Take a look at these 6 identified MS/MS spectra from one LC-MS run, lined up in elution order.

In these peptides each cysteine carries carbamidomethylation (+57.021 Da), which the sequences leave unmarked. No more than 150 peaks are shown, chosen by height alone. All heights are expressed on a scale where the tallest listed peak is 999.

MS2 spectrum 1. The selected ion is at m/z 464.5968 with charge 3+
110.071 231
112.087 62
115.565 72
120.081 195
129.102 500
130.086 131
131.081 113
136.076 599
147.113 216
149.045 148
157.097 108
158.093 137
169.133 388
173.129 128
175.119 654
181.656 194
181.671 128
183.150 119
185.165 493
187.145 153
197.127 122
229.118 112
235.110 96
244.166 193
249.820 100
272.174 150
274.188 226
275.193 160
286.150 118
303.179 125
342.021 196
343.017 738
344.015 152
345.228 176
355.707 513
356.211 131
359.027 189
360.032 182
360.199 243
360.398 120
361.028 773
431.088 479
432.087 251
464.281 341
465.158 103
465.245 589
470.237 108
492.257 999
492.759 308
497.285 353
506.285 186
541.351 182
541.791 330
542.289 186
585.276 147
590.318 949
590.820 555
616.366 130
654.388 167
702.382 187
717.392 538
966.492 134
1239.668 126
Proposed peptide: VLPVTGDGRPPGAR, 99%
Precursor neutral mass: 1390.769 Da; Residues the ladder does not order: V1-L2, T5-D7, G8-R9, G12-A13
Explained peaks:
112.087  immonium R-NH3
158.093  y1-NH3
175.119  y1
185.165  a2
286.150  y3-NH3
303.179  y3
355.707  y7^2
356.211  y7^2+i
492.257  y10^2
492.759  y10^2+i
497.285  y5
541.791  y11^2
542.289  y11^2+i
590.318  y12^2
590.820  y12^2+i

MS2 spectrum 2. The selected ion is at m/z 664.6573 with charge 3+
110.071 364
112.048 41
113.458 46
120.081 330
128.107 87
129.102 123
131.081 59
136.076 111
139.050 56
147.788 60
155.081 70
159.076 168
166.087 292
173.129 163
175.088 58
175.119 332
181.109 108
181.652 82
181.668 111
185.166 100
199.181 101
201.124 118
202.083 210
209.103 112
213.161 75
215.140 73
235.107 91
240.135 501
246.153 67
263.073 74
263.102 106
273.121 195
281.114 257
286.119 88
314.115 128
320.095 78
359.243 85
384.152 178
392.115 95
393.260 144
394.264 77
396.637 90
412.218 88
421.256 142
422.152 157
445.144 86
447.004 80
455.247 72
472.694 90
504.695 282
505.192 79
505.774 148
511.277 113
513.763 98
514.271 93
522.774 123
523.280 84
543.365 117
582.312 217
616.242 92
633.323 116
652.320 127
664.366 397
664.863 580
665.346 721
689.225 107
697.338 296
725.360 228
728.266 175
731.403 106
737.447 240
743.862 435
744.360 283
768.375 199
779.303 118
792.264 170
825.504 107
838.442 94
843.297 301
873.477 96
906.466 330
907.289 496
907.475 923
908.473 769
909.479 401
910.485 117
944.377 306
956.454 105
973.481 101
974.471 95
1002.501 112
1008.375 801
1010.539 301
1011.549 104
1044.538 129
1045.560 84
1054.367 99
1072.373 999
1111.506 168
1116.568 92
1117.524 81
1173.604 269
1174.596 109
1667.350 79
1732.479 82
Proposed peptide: DSLQSHGSIADLADAGHAAR, 90%
Precursor neutral mass: 1990.950 Da; Residues the ladder does not order: D1-D11, G16-A19
Explained peaks:
110.071  immonium H
175.119  y1
511.277  y5
582.312  y6
697.338  y7
768.375  y8
1111.506  b11

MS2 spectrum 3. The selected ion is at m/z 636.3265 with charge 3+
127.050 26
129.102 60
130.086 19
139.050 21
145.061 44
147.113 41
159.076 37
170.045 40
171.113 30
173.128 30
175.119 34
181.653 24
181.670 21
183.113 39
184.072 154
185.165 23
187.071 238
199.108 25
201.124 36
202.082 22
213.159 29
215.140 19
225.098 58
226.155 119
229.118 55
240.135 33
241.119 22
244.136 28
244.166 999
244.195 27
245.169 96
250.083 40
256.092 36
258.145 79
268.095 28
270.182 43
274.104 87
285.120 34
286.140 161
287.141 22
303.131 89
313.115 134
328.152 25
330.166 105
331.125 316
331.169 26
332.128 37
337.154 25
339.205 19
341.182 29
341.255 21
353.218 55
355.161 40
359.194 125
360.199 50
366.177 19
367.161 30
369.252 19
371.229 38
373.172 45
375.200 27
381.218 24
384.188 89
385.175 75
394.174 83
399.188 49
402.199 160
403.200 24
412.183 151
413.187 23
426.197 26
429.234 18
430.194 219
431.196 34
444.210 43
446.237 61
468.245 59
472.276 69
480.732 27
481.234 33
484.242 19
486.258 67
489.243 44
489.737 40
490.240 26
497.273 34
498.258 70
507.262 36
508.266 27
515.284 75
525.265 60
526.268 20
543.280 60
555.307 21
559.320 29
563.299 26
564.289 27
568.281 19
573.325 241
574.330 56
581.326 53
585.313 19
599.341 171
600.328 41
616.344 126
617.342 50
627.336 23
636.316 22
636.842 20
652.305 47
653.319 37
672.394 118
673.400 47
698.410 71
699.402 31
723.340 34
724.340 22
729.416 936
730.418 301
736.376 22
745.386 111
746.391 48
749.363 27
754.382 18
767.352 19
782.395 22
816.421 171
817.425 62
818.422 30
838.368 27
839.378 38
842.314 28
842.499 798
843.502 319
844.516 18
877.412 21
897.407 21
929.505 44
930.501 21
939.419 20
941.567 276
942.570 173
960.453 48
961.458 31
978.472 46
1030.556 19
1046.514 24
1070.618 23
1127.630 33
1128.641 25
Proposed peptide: SHPLQGEQTLAEGIAAER, 90%
Precursor neutral mass: 1905.958 Da; Residues the ladder does not order: S1-H2, P3-Q5, G6-E7, A16-E17
Explained peaks:
175.119  y1
225.098  b2
366.177  b7-H2O^2
375.200  y3
446.237  y4
480.732  b9-H2O^2
489.737  b9^2
490.240  b9^2+i
507.262  y10-NH3^2
559.320  y5
563.299  b5
616.344  y6
617.342  y6+i
745.386  y7
746.391  y7+i
749.363  b7
816.421  y8
817.425  y8+i
818.422  y8+2i
877.412  b8
929.505  y9
930.501  y9+i
960.453  b9-H2O
961.458  b9-H2O+i
978.472  b9
1030.556  y10
Another precursor seems to contribute: GSGEVIGVTIDPK, 2+, precursor 636.35. Ions: b2 145.061, y1 147.113, b3 202.082, y2 244.166, b4 331.125, y3 359.194, b5 430.194, y4 472.276, b6 543.280, y5 573.325, y6 672.394, y7 729.416, y8 842.499, y9 941.567, y10 1070.618, y11 1127.630

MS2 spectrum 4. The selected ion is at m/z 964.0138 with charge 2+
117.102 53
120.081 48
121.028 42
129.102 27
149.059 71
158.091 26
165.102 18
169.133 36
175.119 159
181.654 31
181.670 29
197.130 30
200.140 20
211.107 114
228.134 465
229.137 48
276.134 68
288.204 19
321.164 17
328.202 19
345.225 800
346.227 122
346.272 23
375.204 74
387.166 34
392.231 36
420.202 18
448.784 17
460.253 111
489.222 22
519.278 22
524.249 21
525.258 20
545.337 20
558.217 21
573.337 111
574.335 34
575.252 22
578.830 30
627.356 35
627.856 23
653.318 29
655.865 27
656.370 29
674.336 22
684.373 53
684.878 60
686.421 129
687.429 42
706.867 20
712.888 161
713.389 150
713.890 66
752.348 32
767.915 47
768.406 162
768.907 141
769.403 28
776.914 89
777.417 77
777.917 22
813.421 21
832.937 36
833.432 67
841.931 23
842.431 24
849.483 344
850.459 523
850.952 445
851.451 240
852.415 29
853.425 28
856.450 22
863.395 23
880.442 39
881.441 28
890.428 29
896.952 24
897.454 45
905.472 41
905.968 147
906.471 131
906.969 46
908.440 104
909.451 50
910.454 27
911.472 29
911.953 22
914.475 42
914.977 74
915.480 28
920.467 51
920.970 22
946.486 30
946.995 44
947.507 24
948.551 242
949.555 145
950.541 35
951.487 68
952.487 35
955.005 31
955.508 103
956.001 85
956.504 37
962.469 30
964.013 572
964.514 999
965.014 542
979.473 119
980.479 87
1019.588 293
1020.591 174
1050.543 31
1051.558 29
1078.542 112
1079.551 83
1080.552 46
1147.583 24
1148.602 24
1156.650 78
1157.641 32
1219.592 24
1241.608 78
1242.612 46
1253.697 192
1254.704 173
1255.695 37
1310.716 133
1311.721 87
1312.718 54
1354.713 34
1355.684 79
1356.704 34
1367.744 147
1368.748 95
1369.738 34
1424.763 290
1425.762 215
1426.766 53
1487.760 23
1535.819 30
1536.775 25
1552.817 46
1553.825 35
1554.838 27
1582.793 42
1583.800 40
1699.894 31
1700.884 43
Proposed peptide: VQFQGGGPHAVYLLDGLR, 99%
Precursor neutral mass: 1926.013 Da; Residues the ladder does not order: none
Explained peaks:
120.081  immonium F
158.091  y1-NH3
175.119  y1
200.140  a2
211.107  b2-NH3
228.134  b2
229.137  b2+i
276.134  internal QF
288.204  y2
328.202  y3-NH3
345.225  y3
346.227  y3+i
375.204  b3
460.253  y4
573.337  y5
574.335  y5+i
578.830  y10^2
627.356  y11^2
627.856  y11^2+i
655.865  y12^2
656.370  y12^2+i
684.373  y13^2
684.878  y13^2+i
686.421  y6
687.429  y6+i
712.888  y14^2
713.389  y14^2+i
713.890  y14^2+2i
767.915  y15-H2O^2
768.406  y15-NH3^2
768.907  y15-NH3^2+i
769.403  y15-NH3^2+2i
776.914  y15^2
777.417  y15^2+i
777.917  y15^2+2i
841.931  y16-NH3^2
842.431  y16-NH3^2+i
849.483  y7
850.459  y16^2
880.442  a9
881.441  a9+i
890.428  b9-H2O
905.472  y17-H2O^2
905.968  y17-NH3^2
906.471  y17-NH3^2+i
906.969  y17-NH3^2+2i
908.440  b9
909.451  b9+i
910.454  b9+2i
914.475  y17^2
914.977  y17^2+i
915.480  y17^2+2i
948.551  y8
949.555  y8+i
951.487  a10
952.487  a10+i
955.005  precursor-H2O^2
955.508  precursor-NH3^2
956.001  precursor-NH3^2+i
956.504  precursor-NH3^2+2i
964.013  precursor^2
964.514  precursor^2+i
965.014  precursor^2+2i
979.473  b10
980.479  b10+i
1019.588  y9
1020.591  y9+i
1050.543  a11
1078.542  b11
1079.551  b11+i
1080.552  b11+2i
1156.650  y10
1241.608  b12
1242.612  b12+i
1253.697  y11
1254.704  y11+i
1310.716  y12
1311.721  y12+i
1312.718  y12+2i
1367.744  y13
1368.748  y13+i
1424.763  y14
1425.762  y14+i
1426.766  y14+2i
1552.817  y15
1553.825  y15+i
1554.838  y15+2i
1582.793  b15
1583.800  b15+i
1699.894  y16
1700.884  y16+i

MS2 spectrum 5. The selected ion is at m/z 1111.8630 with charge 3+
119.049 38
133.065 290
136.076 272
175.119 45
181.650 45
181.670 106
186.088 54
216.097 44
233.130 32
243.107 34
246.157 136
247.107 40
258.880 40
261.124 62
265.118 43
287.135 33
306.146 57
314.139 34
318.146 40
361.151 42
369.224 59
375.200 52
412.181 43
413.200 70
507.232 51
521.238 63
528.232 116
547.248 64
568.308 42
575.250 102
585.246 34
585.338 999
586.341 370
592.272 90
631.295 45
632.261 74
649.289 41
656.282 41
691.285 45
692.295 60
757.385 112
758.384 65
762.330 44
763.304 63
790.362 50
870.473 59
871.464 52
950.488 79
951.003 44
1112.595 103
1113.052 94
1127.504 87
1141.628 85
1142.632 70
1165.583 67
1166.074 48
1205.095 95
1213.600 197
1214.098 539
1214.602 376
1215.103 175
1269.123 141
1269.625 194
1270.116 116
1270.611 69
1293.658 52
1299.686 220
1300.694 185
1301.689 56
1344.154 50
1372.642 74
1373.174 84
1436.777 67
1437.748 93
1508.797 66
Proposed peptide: AAYTNAGMQPSEVDYVEAHGTGTLLGDPIEAR, 90%
Precursor neutral mass: 3332.567 Da; Residues the ladder does not order: A1-Y3, T4-N5, M8-Q9, P10-H19, G20-T21, G22-L24, G26-D27, P28-I29
Explained peaks:
136.076  immonium Y
175.119  y1
186.088  internal NA
216.097  internal TN
246.157  y2
247.107  internal YT-H2O
265.118  internal YT
287.135  internal TNA
306.146  b3
314.139  internal PSE
375.200  y3
521.238  b5
528.232  internal PSEVD
568.308  y5-NH3
575.250  b6-NH3
585.338  y5
586.341  y5+i
592.272  b6
631.295  b7-H2O
649.289  b7
757.385  y7
758.384  y7+i
762.330  b8-H2O
763.304  b8-NH3
870.473  y8
1141.628  y11
1142.632  y11+i
1205.095  y23-NH3^2
1213.600  y23^2
1214.098  y23^2+i
1214.602  y23^2+2i
1215.103  y23^2+3i
1269.123  y24-NH3^2
1269.625  y24-NH3^2+i
1270.116  y24-NH3^2+2i
1270.611  y24-NH3^2+3i
1299.686  y13
1300.694  y13+i
1301.689  y13+2i

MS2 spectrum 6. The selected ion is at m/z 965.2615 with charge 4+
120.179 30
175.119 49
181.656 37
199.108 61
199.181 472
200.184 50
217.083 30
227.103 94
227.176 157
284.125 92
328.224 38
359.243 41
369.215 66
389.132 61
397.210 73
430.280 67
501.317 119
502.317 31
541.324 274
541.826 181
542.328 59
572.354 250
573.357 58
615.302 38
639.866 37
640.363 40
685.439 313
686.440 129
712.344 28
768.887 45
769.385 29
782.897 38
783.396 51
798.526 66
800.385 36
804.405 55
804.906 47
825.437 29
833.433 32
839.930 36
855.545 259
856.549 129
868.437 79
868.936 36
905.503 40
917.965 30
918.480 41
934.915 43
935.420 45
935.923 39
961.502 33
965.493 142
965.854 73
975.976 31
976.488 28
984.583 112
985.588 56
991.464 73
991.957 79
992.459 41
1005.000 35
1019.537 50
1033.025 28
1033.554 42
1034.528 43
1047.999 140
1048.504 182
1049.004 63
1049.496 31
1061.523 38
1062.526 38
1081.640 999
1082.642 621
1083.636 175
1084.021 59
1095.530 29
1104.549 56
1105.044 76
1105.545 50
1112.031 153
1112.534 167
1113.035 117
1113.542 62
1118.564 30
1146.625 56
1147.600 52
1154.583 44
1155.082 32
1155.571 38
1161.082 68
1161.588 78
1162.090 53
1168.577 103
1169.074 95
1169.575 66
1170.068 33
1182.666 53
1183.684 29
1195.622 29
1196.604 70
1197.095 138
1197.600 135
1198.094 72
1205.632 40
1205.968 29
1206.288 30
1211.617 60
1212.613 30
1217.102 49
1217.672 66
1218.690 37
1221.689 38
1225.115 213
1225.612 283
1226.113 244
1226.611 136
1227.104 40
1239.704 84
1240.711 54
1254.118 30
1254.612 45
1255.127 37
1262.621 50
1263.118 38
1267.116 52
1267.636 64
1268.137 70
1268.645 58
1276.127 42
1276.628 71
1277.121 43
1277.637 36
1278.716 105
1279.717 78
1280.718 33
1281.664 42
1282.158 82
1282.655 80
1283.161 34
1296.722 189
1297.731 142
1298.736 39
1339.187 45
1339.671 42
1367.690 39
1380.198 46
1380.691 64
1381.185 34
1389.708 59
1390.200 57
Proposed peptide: LITDGDVAGAISACRPHSGTDLLAGIGGTPEGIIAAAAIR, 99%
Precursor neutral mass: 3857.017 Da; Residues the ladder does not order: D4-D6, V7-D21, G28-T29, A38-I39
Explained peaks:
175.119  y1
199.108  internal TP
199.181  a2
200.184  a2+i
217.083  internal TD
227.103  internal PE
227.176  b2
284.125  internal PEG
328.224  b3
359.243  y3
389.132  internal TDGD
397.210  internal PEGI
430.280  y4
501.317  y5
502.317  y5+i
541.324  y11^2
541.826  y11^2+i
542.328  y11^2+2i
572.354  y6
573.357  y6+i
615.302  b6
639.866  y14-H2O^2
640.363  y14-NH3^2
685.439  y7
686.440  y7+i
798.526  y8
855.545  y9
856.549  y9+i
984.583  y10
985.588  y10+i
1047.999  b21^2
1048.504  b21^2+i
1049.004  b21^2+2i
1081.640  y11
1082.642  y11+i
1083.636  y11+2i
1095.530  b22-H2O^2
1104.549  b22^2
1105.044  b22^2+i
1105.545  b22^2+2i
1161.082  b23^2
1161.588  b23^2+i
1162.090  b23^2+2i
1196.604  b24^2
1221.689  y13-H2O
1225.115  b25^2
1225.612  b25^2+i
1226.113  b25^2+2i
1226.611  b25^2+3i
1239.704  y13
1240.711  y13+i
1278.716  y14-H2O
1279.717  y14-H2O+i
1280.718  y14-H2O+2i
1281.664  b26^2
1282.158  b26^2+i
1282.655  b26^2+2i
1283.161  b26^2+3i
1296.722  y14
1297.731  y14+i
1298.736  y14+2i
1380.198  b29-H2O^2
1380.691  b29-H2O^2+i
1381.185  b29-H2O^2+2i

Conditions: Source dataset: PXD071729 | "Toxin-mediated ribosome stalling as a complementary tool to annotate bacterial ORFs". Taxonomy: Mycobacterium tuberculosis H37Rv. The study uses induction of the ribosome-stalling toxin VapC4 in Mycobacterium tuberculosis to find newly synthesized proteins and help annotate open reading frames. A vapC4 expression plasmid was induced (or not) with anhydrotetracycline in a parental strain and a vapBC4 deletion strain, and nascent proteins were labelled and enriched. The proteins underwent trypsin digestion. Which instrument? Orbitrap Eclipse.